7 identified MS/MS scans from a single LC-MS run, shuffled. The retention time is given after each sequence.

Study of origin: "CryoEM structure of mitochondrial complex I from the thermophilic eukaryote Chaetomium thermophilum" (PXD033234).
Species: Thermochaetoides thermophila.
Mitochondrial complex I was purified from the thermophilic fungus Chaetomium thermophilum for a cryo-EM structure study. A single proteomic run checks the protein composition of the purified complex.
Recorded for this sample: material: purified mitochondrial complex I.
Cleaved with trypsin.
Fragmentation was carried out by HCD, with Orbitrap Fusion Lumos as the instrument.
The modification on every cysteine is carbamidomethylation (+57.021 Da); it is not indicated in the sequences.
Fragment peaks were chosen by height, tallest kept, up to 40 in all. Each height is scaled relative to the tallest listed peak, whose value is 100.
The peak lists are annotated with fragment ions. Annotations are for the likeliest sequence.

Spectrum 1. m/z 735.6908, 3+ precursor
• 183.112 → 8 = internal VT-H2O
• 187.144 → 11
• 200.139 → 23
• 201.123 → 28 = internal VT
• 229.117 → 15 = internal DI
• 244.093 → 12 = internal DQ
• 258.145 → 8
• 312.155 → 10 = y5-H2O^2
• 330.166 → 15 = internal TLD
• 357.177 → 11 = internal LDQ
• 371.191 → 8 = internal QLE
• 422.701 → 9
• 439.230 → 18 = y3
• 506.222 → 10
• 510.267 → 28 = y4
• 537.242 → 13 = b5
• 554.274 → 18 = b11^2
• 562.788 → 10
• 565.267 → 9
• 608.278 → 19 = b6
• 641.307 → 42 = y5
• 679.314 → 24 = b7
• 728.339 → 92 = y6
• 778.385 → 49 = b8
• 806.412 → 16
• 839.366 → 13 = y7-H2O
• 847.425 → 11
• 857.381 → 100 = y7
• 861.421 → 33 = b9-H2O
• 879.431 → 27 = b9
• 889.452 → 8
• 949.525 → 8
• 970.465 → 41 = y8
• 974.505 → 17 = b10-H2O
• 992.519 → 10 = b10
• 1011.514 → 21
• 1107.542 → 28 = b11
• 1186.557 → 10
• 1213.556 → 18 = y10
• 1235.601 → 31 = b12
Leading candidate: NGDIHAAVTLDQLESMAYTR - 0.99
Retention time: 43.6 min

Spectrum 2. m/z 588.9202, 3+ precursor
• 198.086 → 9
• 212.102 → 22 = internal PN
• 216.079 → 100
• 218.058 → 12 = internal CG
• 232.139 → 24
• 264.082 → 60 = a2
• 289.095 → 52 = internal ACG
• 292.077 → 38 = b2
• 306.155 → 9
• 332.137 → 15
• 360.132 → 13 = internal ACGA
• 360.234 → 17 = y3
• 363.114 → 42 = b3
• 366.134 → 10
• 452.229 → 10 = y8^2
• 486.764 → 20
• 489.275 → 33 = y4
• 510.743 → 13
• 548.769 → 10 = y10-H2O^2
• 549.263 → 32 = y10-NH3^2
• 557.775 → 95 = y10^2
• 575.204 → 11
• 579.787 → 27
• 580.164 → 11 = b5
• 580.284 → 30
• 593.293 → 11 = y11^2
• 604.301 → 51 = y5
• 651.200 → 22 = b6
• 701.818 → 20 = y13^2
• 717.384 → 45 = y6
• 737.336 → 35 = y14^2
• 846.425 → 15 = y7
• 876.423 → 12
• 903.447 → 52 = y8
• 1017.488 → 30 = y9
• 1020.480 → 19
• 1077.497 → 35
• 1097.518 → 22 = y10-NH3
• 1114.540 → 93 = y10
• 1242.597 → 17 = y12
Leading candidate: CMACGAPNGEIDEGKR - 0.99
Retention time: 24.6 min

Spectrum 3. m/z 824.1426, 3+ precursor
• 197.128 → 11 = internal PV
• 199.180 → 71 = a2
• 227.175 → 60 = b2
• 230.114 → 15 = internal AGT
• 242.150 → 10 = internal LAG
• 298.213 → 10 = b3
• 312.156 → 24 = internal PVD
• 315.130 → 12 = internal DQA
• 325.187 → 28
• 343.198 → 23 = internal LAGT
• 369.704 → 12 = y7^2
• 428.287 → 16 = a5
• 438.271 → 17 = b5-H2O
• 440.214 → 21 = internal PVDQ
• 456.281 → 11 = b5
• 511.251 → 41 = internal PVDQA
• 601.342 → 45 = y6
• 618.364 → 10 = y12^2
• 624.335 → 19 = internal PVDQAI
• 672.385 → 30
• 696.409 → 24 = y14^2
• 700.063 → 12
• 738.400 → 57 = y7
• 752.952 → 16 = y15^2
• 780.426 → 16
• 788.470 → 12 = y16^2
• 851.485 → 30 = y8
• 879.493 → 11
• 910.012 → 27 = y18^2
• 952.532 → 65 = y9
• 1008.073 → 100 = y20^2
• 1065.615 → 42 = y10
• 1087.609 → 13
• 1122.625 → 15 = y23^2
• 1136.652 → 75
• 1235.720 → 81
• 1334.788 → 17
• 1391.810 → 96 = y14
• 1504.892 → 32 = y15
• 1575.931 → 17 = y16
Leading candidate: LLAGTPVDQAIGVVAITLHGAQGLR - 0.99
Retention time: 54.9 min

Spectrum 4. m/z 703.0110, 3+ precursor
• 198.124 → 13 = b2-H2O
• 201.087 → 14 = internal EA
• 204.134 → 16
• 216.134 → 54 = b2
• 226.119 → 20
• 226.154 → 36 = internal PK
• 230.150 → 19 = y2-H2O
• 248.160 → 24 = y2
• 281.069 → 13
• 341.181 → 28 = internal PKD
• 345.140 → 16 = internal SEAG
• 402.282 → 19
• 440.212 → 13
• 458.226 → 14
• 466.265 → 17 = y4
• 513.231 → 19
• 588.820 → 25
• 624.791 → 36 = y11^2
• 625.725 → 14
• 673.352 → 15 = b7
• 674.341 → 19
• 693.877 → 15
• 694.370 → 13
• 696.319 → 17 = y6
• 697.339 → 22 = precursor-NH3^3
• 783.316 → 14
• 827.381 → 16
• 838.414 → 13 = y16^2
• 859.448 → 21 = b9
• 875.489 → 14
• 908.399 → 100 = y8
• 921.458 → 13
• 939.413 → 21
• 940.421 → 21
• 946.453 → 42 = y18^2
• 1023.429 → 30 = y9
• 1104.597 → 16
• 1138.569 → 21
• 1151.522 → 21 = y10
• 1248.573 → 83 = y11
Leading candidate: SKSEAGISVPKDPDDDFATK - 0.99
Retention time: 30.2 min

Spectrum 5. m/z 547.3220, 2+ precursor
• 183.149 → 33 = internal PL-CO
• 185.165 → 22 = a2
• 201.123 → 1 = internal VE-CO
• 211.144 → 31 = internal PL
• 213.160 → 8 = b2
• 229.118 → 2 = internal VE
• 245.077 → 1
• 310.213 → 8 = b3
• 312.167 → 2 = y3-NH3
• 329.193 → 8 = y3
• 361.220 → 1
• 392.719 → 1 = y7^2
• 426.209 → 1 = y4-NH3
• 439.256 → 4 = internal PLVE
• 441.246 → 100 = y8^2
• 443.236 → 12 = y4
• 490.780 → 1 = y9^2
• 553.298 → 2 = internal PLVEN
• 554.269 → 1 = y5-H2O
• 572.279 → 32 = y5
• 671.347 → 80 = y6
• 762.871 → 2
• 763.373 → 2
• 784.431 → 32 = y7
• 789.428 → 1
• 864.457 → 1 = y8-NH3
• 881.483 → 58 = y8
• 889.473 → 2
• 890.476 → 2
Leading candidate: LVPLVENPGR - 0.99
Retention time: 35.2 min

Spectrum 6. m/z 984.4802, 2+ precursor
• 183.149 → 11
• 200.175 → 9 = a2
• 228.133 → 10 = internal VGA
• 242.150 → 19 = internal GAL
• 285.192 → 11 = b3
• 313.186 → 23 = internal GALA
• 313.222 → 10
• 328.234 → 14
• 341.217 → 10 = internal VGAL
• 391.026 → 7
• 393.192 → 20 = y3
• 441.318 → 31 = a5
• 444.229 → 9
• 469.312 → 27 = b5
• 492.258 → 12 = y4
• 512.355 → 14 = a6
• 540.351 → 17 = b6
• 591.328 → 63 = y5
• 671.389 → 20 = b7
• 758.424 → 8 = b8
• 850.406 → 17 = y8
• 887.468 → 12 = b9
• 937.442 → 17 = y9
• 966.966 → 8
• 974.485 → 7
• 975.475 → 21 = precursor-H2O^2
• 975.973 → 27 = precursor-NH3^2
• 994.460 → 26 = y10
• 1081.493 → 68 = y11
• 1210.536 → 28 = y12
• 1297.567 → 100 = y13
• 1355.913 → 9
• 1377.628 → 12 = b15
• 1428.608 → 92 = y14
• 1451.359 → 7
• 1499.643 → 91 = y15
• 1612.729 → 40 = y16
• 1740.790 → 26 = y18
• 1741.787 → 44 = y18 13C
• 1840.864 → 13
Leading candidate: KVGALAMSESGSGSDVVSMR - 0.99
Retention time: 32.9 min

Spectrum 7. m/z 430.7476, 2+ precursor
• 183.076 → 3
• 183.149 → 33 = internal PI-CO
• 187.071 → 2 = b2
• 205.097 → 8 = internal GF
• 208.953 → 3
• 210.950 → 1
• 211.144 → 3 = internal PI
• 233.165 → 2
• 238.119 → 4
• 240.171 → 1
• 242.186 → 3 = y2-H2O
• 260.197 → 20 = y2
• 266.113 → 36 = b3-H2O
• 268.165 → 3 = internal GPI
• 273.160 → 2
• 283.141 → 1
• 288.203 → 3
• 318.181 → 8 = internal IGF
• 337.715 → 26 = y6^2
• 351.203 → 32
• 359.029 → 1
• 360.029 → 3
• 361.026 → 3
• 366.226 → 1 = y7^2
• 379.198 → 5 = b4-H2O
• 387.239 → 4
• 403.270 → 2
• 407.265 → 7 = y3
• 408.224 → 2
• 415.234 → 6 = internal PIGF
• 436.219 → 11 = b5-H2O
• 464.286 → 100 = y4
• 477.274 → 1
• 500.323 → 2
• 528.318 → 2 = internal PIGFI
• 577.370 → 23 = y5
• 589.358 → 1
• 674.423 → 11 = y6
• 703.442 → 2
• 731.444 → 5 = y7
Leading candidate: EGPIGFIK - 0.99
Retention time: 37.1 min